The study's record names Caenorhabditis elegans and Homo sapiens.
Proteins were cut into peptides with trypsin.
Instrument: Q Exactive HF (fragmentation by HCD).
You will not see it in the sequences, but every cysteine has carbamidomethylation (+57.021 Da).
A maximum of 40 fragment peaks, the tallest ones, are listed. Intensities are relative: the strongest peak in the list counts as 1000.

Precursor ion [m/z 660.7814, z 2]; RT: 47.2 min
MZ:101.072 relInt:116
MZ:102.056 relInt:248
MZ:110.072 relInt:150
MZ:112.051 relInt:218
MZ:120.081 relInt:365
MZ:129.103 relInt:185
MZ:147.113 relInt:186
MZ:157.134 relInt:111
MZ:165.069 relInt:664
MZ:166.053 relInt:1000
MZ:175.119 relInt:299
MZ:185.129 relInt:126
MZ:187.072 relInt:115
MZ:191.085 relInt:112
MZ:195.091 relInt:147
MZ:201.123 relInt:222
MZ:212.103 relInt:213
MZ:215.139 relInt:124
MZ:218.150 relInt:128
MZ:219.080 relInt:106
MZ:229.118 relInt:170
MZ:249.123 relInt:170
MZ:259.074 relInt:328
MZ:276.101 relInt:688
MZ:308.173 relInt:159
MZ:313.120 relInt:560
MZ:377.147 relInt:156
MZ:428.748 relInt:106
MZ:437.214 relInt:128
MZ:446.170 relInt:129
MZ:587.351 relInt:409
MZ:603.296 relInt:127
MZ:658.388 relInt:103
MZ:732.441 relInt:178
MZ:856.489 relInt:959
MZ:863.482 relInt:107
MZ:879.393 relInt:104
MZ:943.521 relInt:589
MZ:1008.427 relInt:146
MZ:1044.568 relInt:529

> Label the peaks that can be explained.
ion	m/z
y1	166.05
y2	313.12
imm F	120.08
imm E	102.06
y2-CH4SO	249.12
b3	308.17
imm H	110.07
b2	195.09
b9	1008.43
b4	437.21
imm Q	101.07
b8	879.39

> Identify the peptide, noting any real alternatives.
GHLEQNEAEFM[Oxidation]
Assignment confidence: 99%

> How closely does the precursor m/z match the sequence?
The m/z calculates to 660.7799, so the error is +2.3 ppm.

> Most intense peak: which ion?
Assignment for m/z 166.053: y1, i.e. the last residue (M), charge 1+.